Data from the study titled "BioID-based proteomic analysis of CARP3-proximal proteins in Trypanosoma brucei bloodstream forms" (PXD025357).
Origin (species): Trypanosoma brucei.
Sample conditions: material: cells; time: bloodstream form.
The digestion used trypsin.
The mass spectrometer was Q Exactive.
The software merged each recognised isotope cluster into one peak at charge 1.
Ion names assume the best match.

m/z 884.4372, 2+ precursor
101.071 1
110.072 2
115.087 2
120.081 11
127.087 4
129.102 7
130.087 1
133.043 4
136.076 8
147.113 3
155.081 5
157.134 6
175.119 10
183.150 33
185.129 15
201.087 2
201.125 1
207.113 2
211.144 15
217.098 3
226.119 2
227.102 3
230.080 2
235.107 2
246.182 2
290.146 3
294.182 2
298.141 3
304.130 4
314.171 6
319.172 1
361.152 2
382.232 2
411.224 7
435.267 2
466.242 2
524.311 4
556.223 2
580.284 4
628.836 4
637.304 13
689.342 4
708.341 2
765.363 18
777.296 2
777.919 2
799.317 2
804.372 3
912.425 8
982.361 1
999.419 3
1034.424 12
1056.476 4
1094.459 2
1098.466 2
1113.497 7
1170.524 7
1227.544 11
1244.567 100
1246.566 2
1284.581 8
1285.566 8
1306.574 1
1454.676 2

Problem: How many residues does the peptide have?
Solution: The peptide is 16 residues long.

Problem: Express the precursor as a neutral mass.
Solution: The neutral mass is 1766.860 Da, from (m/z − 1.00728) × 2.

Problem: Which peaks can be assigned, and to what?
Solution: 147.113: y1; 246.182: y2; 689.342: y6; 804.372: y7; 1034.424: y9; 1244.567: y11; 1454.676: y13; 185.129: b2; 314.171: b3; 411.224: b4; 524.311: b5; 129.102: y1-18; 130.087: y1-17; 1227.544: y11-17; 157.134: a2; 183.150: internal-PI-28; 201.087: internal-AE; 211.144: internal-PI; 227.102: internal-EP; 298.141: internal-AEP; 556.223: internal-PIDDD

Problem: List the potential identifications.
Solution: IAEPIPIDDDNEAEVK - secure

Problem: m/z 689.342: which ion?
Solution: m/z 689.342: y6, the last 6 residues (NEAEVK), charge 1+.

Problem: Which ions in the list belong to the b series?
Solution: b2, b3, b4 and b5.